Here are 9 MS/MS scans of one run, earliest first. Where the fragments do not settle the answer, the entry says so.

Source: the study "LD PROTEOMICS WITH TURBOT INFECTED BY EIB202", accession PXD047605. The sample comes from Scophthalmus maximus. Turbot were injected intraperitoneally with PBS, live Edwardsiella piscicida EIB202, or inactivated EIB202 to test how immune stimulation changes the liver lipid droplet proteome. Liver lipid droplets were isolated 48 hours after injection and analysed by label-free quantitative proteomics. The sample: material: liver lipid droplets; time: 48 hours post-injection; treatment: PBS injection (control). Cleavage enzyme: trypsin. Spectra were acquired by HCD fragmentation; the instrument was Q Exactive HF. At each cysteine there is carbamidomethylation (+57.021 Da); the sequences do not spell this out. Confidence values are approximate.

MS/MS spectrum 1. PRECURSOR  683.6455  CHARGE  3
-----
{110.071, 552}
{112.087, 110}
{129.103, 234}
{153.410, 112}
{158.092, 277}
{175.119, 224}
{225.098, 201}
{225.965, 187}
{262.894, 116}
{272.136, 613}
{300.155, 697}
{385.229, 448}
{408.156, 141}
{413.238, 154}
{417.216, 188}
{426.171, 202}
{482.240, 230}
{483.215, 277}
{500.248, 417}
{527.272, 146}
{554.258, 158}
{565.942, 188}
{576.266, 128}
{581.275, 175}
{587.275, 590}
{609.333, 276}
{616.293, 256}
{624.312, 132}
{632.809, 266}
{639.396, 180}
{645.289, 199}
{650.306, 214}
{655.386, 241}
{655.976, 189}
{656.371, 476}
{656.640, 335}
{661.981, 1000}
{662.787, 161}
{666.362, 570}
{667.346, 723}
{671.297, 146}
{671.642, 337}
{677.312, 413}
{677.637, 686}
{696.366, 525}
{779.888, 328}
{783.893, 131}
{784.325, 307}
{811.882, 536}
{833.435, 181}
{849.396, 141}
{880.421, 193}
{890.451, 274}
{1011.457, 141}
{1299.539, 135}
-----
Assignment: NSSHGSVDINM[+15.9949]GHSSFISR isolated at M+1 (prob. 0.99)
Backbone bonds with an ion: 11 of 18 | Stretches of unproven order: N1-S2, G5-D8, S15-S18
Explained peaks:
-----
{110.071, 552} = H immonium
{112.087, 110} = R-NH3 immonium
{129.103, 234} = ?
{153.410, 112} = ?
{158.092, 277} = y1-NH3
{175.119, 224} = y1
{225.098, 201} = ?
{225.965, 187} = ?
{262.894, 116} = ?
{272.136, 613} = ?
{300.155, 697} = ?
{385.229, 448} = ?
{408.156, 141} = b4-H2O
{413.238, 154} = ?
{417.216, 188} = y7^2
{426.171, 202} = b4
{482.240, 230} = ?
{483.215, 277} = ?
{500.248, 417} = ?
{527.272, 146} = ?
{554.258, 158} = ?
{565.942, 188} = ?
{576.266, 128} = y10^2
{581.275, 175} = ?
{587.275, 590} = y16^3
{609.333, 276} = y5
{616.293, 256} = y17^3
{624.312, 132} = ?
{632.809, 266} = y11^2
{639.396, 180} = ?
{645.289, 199} = ?
{650.306, 214} = ?
{655.386, 241} = ?
{655.976, 189} = ?
{656.371, 476} = ?
{656.640, 335} = ?
{661.981, 1000} = parent-CH4SO^3
{662.787, 161} = ?
{666.362, 570} = ?
{667.346, 723} = ?
{671.297, 146} = ?
{671.642, 337} = ?
{677.312, 413} = parent-H2O^3
{677.637, 686} = parent-NH3^3
{696.366, 525} = y6
{779.888, 328} = y15-CH4SO^2
{783.893, 131} = ?
{784.325, 307} = b8
{811.882, 536} = y15^2
{833.435, 181} = y7
{849.396, 141} = ?
{880.421, 193} = y16^2
{890.451, 274} = y8
{1011.457, 141} = b10
{1299.539, 135} = ?
-----

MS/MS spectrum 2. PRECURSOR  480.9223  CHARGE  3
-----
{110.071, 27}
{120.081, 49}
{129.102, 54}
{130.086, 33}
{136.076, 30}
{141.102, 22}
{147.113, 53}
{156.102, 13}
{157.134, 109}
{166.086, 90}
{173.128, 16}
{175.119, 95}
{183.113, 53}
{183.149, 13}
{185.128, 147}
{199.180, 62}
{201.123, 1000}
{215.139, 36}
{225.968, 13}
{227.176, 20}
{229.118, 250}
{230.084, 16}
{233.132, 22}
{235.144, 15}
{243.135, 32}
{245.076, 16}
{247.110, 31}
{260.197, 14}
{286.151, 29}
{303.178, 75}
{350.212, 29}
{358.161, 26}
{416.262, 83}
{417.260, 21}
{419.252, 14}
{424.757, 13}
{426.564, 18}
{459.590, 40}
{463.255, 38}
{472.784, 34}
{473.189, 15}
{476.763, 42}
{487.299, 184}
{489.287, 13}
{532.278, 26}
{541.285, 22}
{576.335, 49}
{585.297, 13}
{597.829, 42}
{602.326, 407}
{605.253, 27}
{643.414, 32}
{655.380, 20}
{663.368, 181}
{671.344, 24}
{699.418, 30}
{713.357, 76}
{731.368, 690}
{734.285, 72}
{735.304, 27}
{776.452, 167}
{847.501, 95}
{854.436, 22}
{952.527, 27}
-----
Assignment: VM[+15.9949]IEN[+0.9840]GHGVVQLK (prob. 0.90)
Error: +0.6 ppm | Backbone bonds with an ion: 8 of 12 | Stretches of unproven order: G6-H7, G8-Q11
Explained peaks:
-----
{110.071, 27} = H immonium
{120.081, 49} = ?
{129.102, 54} = y1-H2O
{130.086, 33} = y1-NH3
{136.076, 30} = ?
{141.102, 22} = ?
{147.113, 53} = y1
{156.102, 13} = ?
{157.134, 109} = ?
{166.086, 90} = ?
{173.128, 16} = ?
{175.119, 95} = ?
{183.113, 53} = b2-CH4SO
{183.149, 13} = ?
{185.128, 147} = ?
{199.180, 62} = ?
{201.123, 1000} = ?
{215.139, 36} = ?
{225.968, 13} = ?
{227.176, 20} = ?
{229.118, 250} = ?
{230.084, 16} = ?
{233.132, 22} = ?
{235.144, 15} = ?
{243.135, 32} = ?
{245.076, 16} = ?
{247.110, 31} = b2
{260.197, 14} = y2
{286.151, 29} = ?
{303.178, 75} = ?
{350.212, 29} = ?
{358.161, 26} = ?
{416.262, 83} = ?
{417.260, 21} = ?
{419.252, 14} = y8^2
{424.757, 13} = ?
{426.564, 18} = ?
{459.590, 40} = parent-CH4SO^3
{463.255, 38} = ?
{472.784, 34} = ?
{473.189, 15} = ?
{476.763, 42} = y9^2
{487.299, 184} = ?
{489.287, 13} = ?
{532.278, 26} = y10-H2O^2
{541.285, 22} = y10^2
{576.335, 49} = ?
{585.297, 13} = ?
{597.829, 42} = y11^2
{602.326, 407} = ?
{605.253, 27} = ?
{643.414, 32} = y6
{655.380, 20} = ?
{663.368, 181} = ?
{671.344, 24} = y12^2
{699.418, 30} = ?
{713.357, 76} = ?
{731.368, 690} = ?
{734.285, 72} = ?
{735.304, 27} = ?
{776.452, 167} = ?
{847.501, 95} = ?
{854.436, 22} = ?
{952.527, 27} = y9
-----

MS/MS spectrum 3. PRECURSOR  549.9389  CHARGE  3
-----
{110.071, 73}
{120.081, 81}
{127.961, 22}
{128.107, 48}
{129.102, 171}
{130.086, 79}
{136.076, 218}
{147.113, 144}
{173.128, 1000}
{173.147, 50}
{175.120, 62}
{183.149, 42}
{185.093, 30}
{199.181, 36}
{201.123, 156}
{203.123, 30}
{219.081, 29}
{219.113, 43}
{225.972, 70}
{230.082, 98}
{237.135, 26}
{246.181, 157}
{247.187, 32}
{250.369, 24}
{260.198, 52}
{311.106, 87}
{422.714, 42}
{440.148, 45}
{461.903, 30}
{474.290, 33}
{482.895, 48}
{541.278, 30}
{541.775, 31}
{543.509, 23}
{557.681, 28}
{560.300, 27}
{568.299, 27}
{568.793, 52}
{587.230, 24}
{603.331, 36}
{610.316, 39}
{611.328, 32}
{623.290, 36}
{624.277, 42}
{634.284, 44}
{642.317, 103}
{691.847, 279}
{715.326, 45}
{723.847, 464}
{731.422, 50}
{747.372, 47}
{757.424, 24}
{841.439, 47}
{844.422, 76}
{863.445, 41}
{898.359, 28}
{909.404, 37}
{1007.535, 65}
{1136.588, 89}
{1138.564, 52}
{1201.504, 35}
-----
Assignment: SIYM[+15.9949]EFEKEVEVK isolated at M+1 (prob. 0.99)
Backbone bonds with an ion: 9 of 12 | Stretches of unproven order: S1-I2, F6-E7, V10-E11
Explained peaks:
-----
{110.071, 73} = ?
{120.081, 81} = F immonium
{127.961, 22} = ?
{128.107, 48} = ?
{129.102, 171} = y1-H2O
{130.086, 79} = y1-NH3
{136.076, 218} = Y immonium
{147.113, 144} = y1
{173.128, 1000} = a2
{173.147, 50} = ?
{175.120, 62} = ?
{183.149, 42} = ?
{185.093, 30} = ?
{199.181, 36} = ?
{201.123, 156} = b2
{203.123, 30} = ?
{219.081, 29} = ?
{219.113, 43} = ?
{225.972, 70} = ?
{230.082, 98} = ?
{237.135, 26} = ?
{246.181, 157} = y2
{247.187, 32} = ?
{250.369, 24} = ?
{260.198, 52} = ?
{311.106, 87} = int. YM[+15.9949]
{422.714, 42} = ?
{440.148, 45} = int. YM[+15.9949]E
{461.903, 30} = ?
{474.290, 33} = y4
{482.895, 48} = y11^3
{541.278, 30} = ?
{541.775, 31} = ?
{543.509, 23} = ?
{557.681, 28} = ?
{560.300, 27} = ?
{568.299, 27} = ?
{568.793, 52} = y9^2
{587.230, 24} = ?
{603.331, 36} = y5
{610.316, 39} = y10-CH4SO^2
{611.328, 32} = ?
{623.290, 36} = ?
{624.277, 42} = ?
{634.284, 44} = ?
{642.317, 103} = y10^2
{691.847, 279} = y11-CH4SO^2
{715.326, 45} = y11-NH3^2
{723.847, 464} = y11^2
{731.422, 50} = y6
{747.372, 47} = ?
{757.424, 24} = ?
{841.439, 47} = ?
{844.422, 76} = ?
{863.445, 41} = ?
{898.359, 28} = b7-H2O
{909.404, 37} = ?
{1007.535, 65} = y8
{1136.588, 89} = y9
{1138.564, 52} = ?
{1201.504, 35} = ?
-----

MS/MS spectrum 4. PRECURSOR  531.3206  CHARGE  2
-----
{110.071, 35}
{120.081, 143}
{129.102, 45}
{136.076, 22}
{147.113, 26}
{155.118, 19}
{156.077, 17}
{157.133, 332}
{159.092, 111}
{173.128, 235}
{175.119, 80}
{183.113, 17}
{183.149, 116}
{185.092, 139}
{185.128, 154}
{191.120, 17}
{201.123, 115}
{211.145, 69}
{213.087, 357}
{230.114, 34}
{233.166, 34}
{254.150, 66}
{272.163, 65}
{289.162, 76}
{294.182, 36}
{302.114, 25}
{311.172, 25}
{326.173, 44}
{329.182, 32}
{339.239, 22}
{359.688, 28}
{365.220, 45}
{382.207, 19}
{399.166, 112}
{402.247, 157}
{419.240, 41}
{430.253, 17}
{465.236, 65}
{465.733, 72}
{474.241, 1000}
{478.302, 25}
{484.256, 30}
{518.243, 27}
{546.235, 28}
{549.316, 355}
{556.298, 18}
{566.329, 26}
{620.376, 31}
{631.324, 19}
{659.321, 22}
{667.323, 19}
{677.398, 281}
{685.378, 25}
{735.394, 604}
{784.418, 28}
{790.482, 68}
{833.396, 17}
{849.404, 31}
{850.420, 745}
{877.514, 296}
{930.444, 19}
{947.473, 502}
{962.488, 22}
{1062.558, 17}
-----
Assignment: ALSLGAAIAFK (prob. 0.99)
Error: -1.3 ppm | Backbone bonds with an ion: 8 of 10 | Cleavage: one end was not made by the enzyme | Stretches of unproven order: A1-L2
Explained peaks:
-----
{110.071, 35} = ?
{120.081, 143} = F immonium
{129.102, 45} = y1-H2O
{136.076, 22} = ?
{147.113, 26} = y1
{155.118, 19} = ?
{156.077, 17} = ?
{157.133, 332} = a2
{159.092, 111} = ?
{173.128, 235} = ?
{175.119, 80} = ?
{183.113, 17} = ?
{183.149, 116} = ?
{185.092, 139} = ?
{185.128, 154} = b2
{191.120, 17} = ?
{201.123, 115} = ?
{211.145, 69} = ?
{213.087, 357} = ?
{230.114, 34} = ?
{233.166, 34} = ?
{254.150, 66} = b3-H2O
{272.163, 65} = b3
{289.162, 76} = ?
{294.182, 36} = y2
{302.114, 25} = ?
{311.172, 25} = ?
{326.173, 44} = ?
{329.182, 32} = int. SLGA
{339.239, 22} = ?
{359.688, 28} = ?
{365.220, 45} = y3
{382.207, 19} = ?
{399.166, 112} = ?
{402.247, 157} = ?
{419.240, 41} = ?
{430.253, 17} = y9-H2O^2
{465.236, 65} = ?
{465.733, 72} = ?
{474.241, 1000} = ?
{478.302, 25} = y4
{484.256, 30} = ?
{518.243, 27} = ?
{546.235, 28} = ?
{549.316, 355} = ?
{556.298, 18} = ?
{566.329, 26} = b7-H2O
{620.376, 31} = y6
{631.324, 19} = ?
{659.321, 22} = ?
{667.323, 19} = ?
{677.398, 281} = y7
{685.378, 25} = ?
{735.394, 604} = ?
{784.418, 28} = ?
{790.482, 68} = y8
{833.396, 17} = ?
{849.404, 31} = ?
{850.420, 745} = ?
{877.514, 296} = y9
{930.444, 19} = ?
{947.473, 502} = ?
{962.488, 22} = ?
{1062.558, 17} = ?
-----

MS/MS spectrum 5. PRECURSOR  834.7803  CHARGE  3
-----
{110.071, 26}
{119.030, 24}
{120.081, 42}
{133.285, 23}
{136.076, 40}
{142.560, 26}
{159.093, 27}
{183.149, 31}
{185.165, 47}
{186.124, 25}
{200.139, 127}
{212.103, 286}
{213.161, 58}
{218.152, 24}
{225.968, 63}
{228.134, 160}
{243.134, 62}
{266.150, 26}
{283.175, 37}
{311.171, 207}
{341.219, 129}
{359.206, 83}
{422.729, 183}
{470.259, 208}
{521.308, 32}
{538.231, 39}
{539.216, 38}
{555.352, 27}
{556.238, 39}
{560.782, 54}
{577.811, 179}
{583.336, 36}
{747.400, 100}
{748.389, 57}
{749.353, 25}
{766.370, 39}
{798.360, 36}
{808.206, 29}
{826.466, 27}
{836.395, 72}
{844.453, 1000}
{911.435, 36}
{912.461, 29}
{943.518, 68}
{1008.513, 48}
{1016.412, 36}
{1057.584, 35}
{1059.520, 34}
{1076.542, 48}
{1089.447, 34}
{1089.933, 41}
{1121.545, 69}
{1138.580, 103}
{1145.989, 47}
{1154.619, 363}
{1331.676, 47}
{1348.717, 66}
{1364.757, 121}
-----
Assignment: NLLEIGGPENTPLPNVPSTSLPSR (prob. 0.90)
Error: +2.6 ppm | Backbone bonds with an ion: 11 of 23 | Stretches of unproven order: N1-L2, G6-T11, P12-L13, S18-L21, P22-R24
Explained peaks:
-----
{110.071, 26} = ?
{119.030, 24} = ?
{120.081, 42} = ?
{133.285, 23} = ?
{136.076, 40} = ?
{142.560, 26} = ?
{159.093, 27} = ?
{183.149, 31} = ?
{185.165, 47} = ?
{186.124, 25} = ?
{200.139, 127} = a2
{212.103, 286} = int. PN
{213.161, 58} = ?
{218.152, 24} = ?
{225.968, 63} = ?
{228.134, 160} = b2
{243.134, 62} = int. LE
{266.150, 26} = ?
{283.175, 37} = ?
{311.171, 207} = int. PNV
{341.219, 129} = b3
{359.206, 83} = y3
{422.729, 183} = y8^2
{470.259, 208} = b4
{521.308, 32} = int. PLPNV
{538.231, 39} = ?
{539.216, 38} = ?
{555.352, 27} = a5
{556.238, 39} = ?
{560.782, 54} = ?
{577.811, 179} = y11^2
{583.336, 36} = b5
{747.400, 100} = y7
{748.389, 57} = ?
{749.353, 25} = ?
{766.370, 39} = ?
{798.360, 36} = ?
{808.206, 29} = ?
{826.466, 27} = ?
{836.395, 72} = ?
{844.453, 1000} = y8
{911.435, 36} = ?
{912.461, 29} = ?
{943.518, 68} = y9
{1008.513, 48} = y20-NH3^2
{1016.412, 36} = ?
{1057.584, 35} = y10
{1059.520, 34} = ?
{1076.542, 48} = ?
{1089.447, 34} = ?
{1089.933, 41} = ?
{1121.545, 69} = b11-NH3
{1138.580, 103} = b11
{1145.989, 47} = ?
{1154.619, 363} = y11
{1331.676, 47} = b13-NH3
{1348.717, 66} = b13
{1364.757, 121} = y13
-----

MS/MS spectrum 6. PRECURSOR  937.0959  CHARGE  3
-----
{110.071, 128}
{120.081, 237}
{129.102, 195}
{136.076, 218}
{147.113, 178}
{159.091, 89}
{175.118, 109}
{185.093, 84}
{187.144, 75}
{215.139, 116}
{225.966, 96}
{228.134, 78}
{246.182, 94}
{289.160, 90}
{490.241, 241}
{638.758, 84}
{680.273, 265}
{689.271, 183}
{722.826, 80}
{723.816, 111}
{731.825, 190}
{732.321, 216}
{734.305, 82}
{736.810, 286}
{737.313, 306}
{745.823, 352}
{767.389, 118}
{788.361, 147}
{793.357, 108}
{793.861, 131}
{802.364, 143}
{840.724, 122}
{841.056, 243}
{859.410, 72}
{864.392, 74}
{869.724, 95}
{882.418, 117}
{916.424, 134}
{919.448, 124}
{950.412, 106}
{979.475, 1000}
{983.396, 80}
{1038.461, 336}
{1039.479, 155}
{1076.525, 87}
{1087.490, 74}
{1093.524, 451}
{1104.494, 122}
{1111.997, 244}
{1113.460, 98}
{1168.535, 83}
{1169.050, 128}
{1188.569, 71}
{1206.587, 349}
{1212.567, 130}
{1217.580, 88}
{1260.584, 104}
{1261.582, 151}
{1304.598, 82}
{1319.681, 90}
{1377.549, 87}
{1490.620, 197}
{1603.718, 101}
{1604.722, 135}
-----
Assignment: MASPSLFGDDIQELAFHAEMQ[+0.9840]SNNR (prob. 0.40); alternatively MASPSLFGDDIQ[+0.9840]ELAFHAEMQSNNR (prob. 0.25); alternatively MASPSLFGDDIQELAFHAEMQSN[+0.9840]NR (prob. 0.15)
Explained peaks (top candidate):
-----
{110.071, 128} = H immonium
{120.081, 237} = F immonium
{129.102, 195} = ?
{136.076, 218} = ?
{147.113, 178} = ?
{159.091, 89} = ?
{175.118, 109} = y1
{185.093, 84} = ?
{187.144, 75} = ?
{215.139, 116} = ?
{225.966, 96} = ?
{228.134, 78} = ?
{246.182, 94} = ?
{289.160, 90} = y2
{490.241, 241} = y4
{638.758, 84} = ?
{680.273, 265} = ?
{689.271, 183} = ?
{722.826, 80} = ?
{723.816, 111} = ?
{731.825, 190} = ?
{732.321, 216} = y6-H2O
{734.305, 82} = ?
{736.810, 286} = ?
{737.313, 306} = ?
{745.823, 352} = ?
{767.389, 118} = ?
{788.361, 147} = ?
{793.357, 108} = ?
{793.861, 131} = ?
{802.364, 143} = ?
{840.724, 122} = y22^3
{841.056, 243} = y22^3 isotope
{859.410, 72} = ?
{864.392, 74} = ?
{869.724, 95} = ?
{882.418, 117} = ?
{916.424, 134} = ?
{919.448, 124} = ?
{950.412, 106} = y8
{979.475, 1000} = ?
{983.396, 80} = ?
{1038.461, 336} = y18^2
{1039.479, 155} = ?
{1076.525, 87} = ?
{1087.490, 74} = b20-NH3^2
{1093.524, 451} = ?
{1104.494, 122} = ?
{1111.997, 244} = y19^2
{1113.460, 98} = ?
{1168.535, 83} = y20^2
{1169.050, 128} = ?
{1188.569, 71} = ?
{1206.587, 349} = ?
{1212.567, 130} = ?
{1217.580, 88} = ?
{1260.584, 104} = y22^2
{1261.582, 151} = ?
{1304.598, 82} = ?
{1319.681, 90} = ?
{1377.549, 87} = ?
{1490.620, 197} = ?
{1603.718, 101} = ?
{1604.722, 135} = ?
-----

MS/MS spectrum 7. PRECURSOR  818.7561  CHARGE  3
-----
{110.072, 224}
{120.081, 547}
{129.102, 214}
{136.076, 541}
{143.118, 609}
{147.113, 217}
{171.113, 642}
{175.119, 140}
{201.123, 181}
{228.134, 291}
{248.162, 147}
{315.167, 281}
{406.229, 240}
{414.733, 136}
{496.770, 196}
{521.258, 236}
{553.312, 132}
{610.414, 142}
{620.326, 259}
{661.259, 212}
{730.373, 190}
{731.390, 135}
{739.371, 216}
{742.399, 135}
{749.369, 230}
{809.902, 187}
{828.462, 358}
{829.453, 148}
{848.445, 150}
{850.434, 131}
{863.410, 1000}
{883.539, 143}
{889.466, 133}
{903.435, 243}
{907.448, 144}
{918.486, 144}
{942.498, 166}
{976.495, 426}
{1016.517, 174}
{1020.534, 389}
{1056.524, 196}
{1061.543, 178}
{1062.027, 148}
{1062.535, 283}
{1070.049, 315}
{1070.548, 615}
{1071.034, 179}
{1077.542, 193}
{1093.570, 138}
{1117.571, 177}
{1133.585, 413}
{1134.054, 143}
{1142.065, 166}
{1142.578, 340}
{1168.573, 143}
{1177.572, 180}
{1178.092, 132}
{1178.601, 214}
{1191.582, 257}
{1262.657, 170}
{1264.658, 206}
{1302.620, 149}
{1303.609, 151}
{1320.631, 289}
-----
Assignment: VAGSPLMHNLIENTLNEVDSATK isolated at M+1 (prob. 0.99)
Backbone bonds with an ion: 17 of 22 | Source protein: Transferrin receptor protein 1 (C8B, A0A2U9BKI9) | Position in protein: 496-518 | Stretches of unproven order: P5-N9, S20-A21
Explained peaks:
-----
{110.072, 224} = H immonium
{120.081, 547} = ?
{129.102, 214} = y1-H2O
{136.076, 541} = ?
{143.118, 609} = a2
{147.113, 217} = y1
{171.113, 642} = b2
{175.119, 140} = ?
{201.123, 181} = ?
{228.134, 291} = b3
{248.162, 147} = y2
{315.167, 281} = b4
{406.229, 240} = y4
{414.733, 136} = ?
{496.770, 196} = ?
{521.258, 236} = y5
{553.312, 132} = ?
{610.414, 142} = ?
{620.326, 259} = y6
{661.259, 212} = ?
{730.373, 190} = b14-H2O^2
{731.390, 135} = ?
{739.371, 216} = b14^2
{742.399, 135} = ?
{749.369, 230} = y7
{809.902, 187} = ?
{828.462, 358} = ?
{829.453, 148} = ?
{848.445, 150} = ?
{850.434, 131} = ?
{863.410, 1000} = y8
{883.539, 143} = ?
{889.466, 133} = ?
{903.435, 243} = ?
{907.448, 144} = b9
{918.486, 144} = ?
{942.498, 166} = ?
{976.495, 426} = y9
{1016.517, 174} = ?
{1020.534, 389} = b10
{1056.524, 196} = ?
{1061.543, 178} = y19-NH3^2
{1062.027, 148} = ?
{1062.535, 283} = ?
{1070.049, 315} = y19^2
{1070.548, 615} = y19^2 isotope
{1071.034, 179} = ?
{1077.542, 193} = y10
{1093.570, 138} = ?
{1117.571, 177} = ?
{1133.585, 413} = ?
{1134.054, 143} = ?
{1142.065, 166} = y21^2
{1142.578, 340} = ?
{1168.573, 143} = y22-H2O^2
{1177.572, 180} = y22^2
{1178.092, 132} = ?
{1178.601, 214} = ?
{1191.582, 257} = y11
{1262.657, 170} = b12
{1264.658, 206} = ?
{1302.620, 149} = y12-H2O
{1303.609, 151} = y12-NH3
{1320.631, 289} = y12
-----

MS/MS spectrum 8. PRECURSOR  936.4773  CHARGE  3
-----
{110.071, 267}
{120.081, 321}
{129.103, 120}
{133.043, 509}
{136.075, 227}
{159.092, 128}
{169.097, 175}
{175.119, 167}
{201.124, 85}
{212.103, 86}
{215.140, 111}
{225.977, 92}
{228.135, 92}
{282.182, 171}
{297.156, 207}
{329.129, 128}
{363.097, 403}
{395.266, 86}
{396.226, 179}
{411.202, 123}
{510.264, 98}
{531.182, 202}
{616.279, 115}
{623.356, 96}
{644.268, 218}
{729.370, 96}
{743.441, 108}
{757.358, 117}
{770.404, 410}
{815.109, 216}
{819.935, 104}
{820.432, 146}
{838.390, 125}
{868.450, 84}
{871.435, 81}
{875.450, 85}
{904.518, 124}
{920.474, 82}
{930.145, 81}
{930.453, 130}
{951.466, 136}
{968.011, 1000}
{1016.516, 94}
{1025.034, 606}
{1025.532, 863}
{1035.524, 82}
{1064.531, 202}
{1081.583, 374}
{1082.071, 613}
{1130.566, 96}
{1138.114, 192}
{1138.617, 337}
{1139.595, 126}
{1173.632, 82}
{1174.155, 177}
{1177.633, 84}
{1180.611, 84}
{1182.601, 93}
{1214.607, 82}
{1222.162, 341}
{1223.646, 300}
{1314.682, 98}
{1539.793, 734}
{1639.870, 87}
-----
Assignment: SDCPALLNPAQVPQHLLLMCCVLR isolated at M+2 (prob. 0.99)
Backbone bonds with an ion: 14 of 23 | Stretches of unproven order: S1-D2, P9-Q11, P13-Q14, L18-L23
Explained peaks:
-----
{110.071, 267} = H immonium
{120.081, 321} = ?
{129.103, 120} = ?
{133.043, 509} = C(cam) immonium
{136.075, 227} = ?
{159.092, 128} = ?
{169.097, 175} = int. PA
{175.119, 167} = y1
{201.124, 85} = ?
{212.103, 86} = int. NP
{215.140, 111} = ?
{225.977, 92} = ?
{228.135, 92} = int. LN
{282.182, 171} = int. PAL
{297.156, 207} = int. PAQ
{329.129, 128} = int. CPA
{363.097, 403} = b3
{395.266, 86} = int. PALL
{396.226, 179} = int. LNPA
{411.202, 123} = int. NPAQ
{510.264, 98} = ?
{531.182, 202} = b5
{616.279, 115} = a6
{623.356, 96} = ?
{644.268, 218} = b6
{729.370, 96} = ?
{743.441, 108} = ?
{757.358, 117} = b7
{770.404, 410} = y12^2
{815.109, 216} = y21^3
{819.935, 104} = y13^2
{820.432, 146} = y13^2 isotope
{838.390, 125} = ?
{868.450, 84} = y22^3
{871.435, 81} = b16^2
{875.450, 85} = y14-NH3^2
{904.518, 124} = ?
{920.474, 82} = ?
{930.145, 81} = parent-NH3^3
{930.453, 130} = ?
{951.466, 136} = y7
{968.011, 1000} = y16^2
{1016.516, 94} = y17-NH3^2
{1025.034, 606} = y17^2
{1025.532, 863} = y17^2 isotope
{1035.524, 82} = ?
{1064.531, 202} = y8
{1081.583, 374} = y18^2
{1082.071, 613} = ?
{1130.566, 96} = ?
{1138.114, 192} = y19^2
{1138.617, 337} = y19^2 isotope
{1139.595, 126} = ?
{1173.632, 82} = y20^2
{1174.155, 177} = ?
{1177.633, 84} = y9
{1180.611, 84} = ?
{1182.601, 93} = ?
{1214.607, 82} = ?
{1222.162, 341} = y21^2
{1223.646, 300} = ?
{1314.682, 98} = y10
{1539.793, 734} = y12
{1639.870, 87} = ?
-----

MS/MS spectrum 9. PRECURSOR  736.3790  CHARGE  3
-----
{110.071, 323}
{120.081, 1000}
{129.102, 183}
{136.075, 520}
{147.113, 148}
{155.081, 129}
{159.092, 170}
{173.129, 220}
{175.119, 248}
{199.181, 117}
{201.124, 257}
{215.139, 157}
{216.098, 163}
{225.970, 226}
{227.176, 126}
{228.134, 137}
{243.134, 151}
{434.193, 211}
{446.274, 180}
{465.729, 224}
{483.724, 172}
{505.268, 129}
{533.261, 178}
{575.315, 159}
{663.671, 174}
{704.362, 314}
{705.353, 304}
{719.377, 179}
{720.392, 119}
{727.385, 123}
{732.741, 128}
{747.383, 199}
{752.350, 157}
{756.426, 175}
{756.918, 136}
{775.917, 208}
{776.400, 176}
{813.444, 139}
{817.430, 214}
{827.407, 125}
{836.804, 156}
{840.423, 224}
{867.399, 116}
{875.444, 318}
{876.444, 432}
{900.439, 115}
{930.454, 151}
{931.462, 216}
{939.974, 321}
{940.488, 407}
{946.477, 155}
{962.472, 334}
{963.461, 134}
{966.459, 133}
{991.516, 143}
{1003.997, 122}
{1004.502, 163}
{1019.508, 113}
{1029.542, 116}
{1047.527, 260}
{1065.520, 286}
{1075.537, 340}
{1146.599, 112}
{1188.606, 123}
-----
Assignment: no reliable match